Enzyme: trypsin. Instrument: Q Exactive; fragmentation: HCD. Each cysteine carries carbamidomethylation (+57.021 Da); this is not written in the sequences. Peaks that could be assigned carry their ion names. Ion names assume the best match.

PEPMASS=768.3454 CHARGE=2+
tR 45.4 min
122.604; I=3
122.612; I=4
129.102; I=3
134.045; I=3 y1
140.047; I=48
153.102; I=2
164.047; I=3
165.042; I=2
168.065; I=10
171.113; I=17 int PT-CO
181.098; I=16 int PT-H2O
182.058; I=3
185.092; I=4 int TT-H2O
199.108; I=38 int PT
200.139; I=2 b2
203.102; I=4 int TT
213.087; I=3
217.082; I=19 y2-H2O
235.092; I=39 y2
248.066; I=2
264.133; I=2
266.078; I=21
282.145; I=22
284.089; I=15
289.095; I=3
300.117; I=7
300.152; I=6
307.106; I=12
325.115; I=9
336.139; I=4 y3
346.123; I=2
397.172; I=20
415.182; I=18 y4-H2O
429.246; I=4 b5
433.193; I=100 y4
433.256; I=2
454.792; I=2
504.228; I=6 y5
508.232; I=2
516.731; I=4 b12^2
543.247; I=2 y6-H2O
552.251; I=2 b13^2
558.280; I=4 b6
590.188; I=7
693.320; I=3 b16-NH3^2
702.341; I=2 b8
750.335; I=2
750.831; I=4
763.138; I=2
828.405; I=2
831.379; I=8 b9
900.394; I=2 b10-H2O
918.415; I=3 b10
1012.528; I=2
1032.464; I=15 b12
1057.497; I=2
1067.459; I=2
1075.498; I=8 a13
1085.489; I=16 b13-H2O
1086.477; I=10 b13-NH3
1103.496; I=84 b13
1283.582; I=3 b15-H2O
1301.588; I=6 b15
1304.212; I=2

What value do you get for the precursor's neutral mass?
1534.676 Da, found by subtracting 1.00728 from the m/z and multiplying the difference by 2.

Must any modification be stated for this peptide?
No.

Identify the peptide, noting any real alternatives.
KATGAEGSESGGAPTTD - 99%

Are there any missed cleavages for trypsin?
After K1; 1 in total.

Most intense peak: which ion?
m/z: 433.193 | Ion: y4 | Description: the last 4 residues (PTTD), charge 1+

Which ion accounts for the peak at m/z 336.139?
Peak m/z 336.139 -> y3: the last 3 residues (TTD), charge 1+.

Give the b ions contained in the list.
b2, b5, b6, b8, b9, b10, b12, b13 and b15.